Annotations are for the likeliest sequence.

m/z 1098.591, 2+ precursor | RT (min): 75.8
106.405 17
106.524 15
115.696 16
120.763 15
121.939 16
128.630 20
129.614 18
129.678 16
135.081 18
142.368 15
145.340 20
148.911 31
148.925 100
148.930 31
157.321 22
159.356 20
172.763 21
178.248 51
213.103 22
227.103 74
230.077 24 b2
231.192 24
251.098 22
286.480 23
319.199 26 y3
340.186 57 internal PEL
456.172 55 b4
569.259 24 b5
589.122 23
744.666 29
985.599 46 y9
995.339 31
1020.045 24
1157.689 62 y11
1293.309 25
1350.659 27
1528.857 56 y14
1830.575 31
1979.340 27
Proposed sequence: DNPELVEEITALIQQAITAK (very likely, 90%)
Share of listed intensity explained: 29%; Bond coverage: 7 of 19; Neutral mass: 2195.167 Da

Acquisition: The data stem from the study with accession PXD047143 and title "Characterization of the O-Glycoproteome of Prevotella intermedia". Species of origin: Prevotella intermedia ATCC 25611 = DSM 20706. enzyme=trypsin. MS instrument: Orbitrap Fusion Lumos.